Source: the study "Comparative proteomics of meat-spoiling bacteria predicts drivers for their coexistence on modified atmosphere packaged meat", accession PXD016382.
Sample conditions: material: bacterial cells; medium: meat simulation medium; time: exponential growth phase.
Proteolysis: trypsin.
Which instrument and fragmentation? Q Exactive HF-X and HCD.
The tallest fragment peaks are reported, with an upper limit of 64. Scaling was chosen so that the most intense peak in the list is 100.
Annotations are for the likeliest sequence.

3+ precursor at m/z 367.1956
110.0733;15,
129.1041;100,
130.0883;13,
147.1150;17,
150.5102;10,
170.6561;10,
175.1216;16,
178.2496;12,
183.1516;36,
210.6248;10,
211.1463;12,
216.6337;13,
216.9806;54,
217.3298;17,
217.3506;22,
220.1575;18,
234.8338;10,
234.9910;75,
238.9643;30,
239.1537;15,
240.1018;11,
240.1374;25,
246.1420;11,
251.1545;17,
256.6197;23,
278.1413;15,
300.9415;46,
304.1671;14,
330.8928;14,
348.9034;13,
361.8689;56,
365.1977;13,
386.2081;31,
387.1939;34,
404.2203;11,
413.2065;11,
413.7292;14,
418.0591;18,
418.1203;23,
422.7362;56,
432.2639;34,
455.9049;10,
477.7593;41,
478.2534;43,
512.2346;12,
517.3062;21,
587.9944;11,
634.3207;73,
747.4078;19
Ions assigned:
- 110.0733: imm H
- 129.1041: y1-H2O
- 130.0883: y1-NH3
- 147.1150: y1
- 251.1545: b2
- 256.6197: b4 2+
- 365.1977: b3
- 386.2081: y3-H2O
- 387.1939: y3-NH3
- 404.2203: y3
- 512.2346: b4
- 517.3062: y4
Rank 1: IHNM(ox)AIQEK
Chance of being right: 99%
PTMs: oxidation on M4; Error: +14.3 ppm; Explained intensity: 25%; Bond coverage: 6 of 8; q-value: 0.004; Taxon: Leuconostoc gasicomitatum; Neutral mass: 1098.565 Da; Order not fixed by the main ion series: I1-H2, Q7-E8